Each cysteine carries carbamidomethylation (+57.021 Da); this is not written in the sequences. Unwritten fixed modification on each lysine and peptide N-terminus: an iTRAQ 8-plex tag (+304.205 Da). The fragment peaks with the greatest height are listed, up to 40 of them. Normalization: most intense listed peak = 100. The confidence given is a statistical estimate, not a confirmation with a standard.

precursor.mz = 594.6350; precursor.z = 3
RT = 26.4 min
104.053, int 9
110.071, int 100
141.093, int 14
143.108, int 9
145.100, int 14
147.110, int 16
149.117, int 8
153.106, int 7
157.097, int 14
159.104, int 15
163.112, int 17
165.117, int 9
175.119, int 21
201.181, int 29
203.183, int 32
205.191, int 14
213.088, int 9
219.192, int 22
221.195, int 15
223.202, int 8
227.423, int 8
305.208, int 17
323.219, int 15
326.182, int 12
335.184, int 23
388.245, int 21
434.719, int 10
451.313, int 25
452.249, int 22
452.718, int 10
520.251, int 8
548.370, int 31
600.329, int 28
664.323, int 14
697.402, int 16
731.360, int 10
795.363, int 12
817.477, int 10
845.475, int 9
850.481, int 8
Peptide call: M[Oxidation]PDMHGNMPK (confident)
Modifications: oxidation on M1
Elemental formula: C61[13C]14H124N20[15N]2O21S3
Mass error: -2.9 ppm
Bonds covered: 6 of 9
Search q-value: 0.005
Protein's organism: Capra hircus
Precursor neutral mass: 1780.883 Da
Residues the ladder does not order: P2-D3, G6-M8
Fragment ions: 451.313 = y1, 548.370 = y2, 850.481 = y5, 452.249 = b1, 664.323 = b3, 795.363 = b4, 600.329 = b3-CH4SO, 104.053 = imm(M), 110.071 = imm(H)

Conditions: Sample organism: Capra hircus. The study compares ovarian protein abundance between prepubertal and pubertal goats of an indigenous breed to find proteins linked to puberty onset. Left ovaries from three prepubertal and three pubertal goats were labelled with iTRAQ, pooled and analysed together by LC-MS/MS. Experimental condition: strain: Anhui white goat; material: ovary; itraq mix: prepubertal and pubertal ovaries. Proteins were proteolysed with trypsin. Instrument used: Q Exactive HF.